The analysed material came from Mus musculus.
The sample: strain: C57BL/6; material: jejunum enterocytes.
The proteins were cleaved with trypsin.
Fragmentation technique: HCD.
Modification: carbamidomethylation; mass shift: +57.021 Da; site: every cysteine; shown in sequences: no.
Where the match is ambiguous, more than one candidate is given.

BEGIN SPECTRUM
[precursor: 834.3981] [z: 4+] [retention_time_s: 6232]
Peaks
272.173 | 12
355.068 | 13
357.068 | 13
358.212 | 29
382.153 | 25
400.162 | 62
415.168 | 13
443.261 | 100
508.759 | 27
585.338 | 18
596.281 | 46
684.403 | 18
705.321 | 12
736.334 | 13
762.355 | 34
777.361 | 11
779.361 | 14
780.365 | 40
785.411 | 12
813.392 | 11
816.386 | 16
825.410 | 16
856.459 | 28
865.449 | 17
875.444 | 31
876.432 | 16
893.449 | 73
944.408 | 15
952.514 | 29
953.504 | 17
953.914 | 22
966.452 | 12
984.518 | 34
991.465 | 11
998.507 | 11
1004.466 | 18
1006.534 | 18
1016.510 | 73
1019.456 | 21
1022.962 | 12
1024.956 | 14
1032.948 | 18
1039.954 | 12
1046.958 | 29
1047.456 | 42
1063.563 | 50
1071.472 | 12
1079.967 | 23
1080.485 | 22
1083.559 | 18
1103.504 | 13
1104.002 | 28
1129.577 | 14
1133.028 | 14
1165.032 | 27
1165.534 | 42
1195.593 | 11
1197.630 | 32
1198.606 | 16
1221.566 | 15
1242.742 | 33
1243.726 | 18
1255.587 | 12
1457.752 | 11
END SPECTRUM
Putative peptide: DFHPVPSIIGINNDEYGWILPTIM[+15.9949]DPAQK and a calcium ion in place of two protons (+37.947 Da), position not fixed by the fragments
ID confidence: 0.90
Other contenders: -
Species: Mus musculus
Peak assignments: [(382.15, "b3-H2O"), (400.16, "b3"), (443.26, "y4"), (508.76, "y9++"), (596.28, "b5"), (705.32, "y6"), (762.36, "b7-H2O"), (780.37, "b7"), (875.44, "b8-H2O"), (893.45, "b8"), (952.51, "y9-CH4SO"), (953.91, "b17++"), (998.51, "y9-H2O"), (1006.53, "b9"), (1016.51, "y9"), (1022.96, "y17++"), (1046.96, "b18++"), (1047.46, "b18++ iso1"), (1063.56, "b10"), (1071.47, "y18-NH3++"), (1079.97, "y18++"), (1103.50, "b19++"), (1104.00, "b19++ iso1"), (1129.58, "y10"), (1133.03, "y20-CH4SO++"), (1165.03, "y20++"), (1165.53, "y20++ iso1"), (1221.57, "y21++")]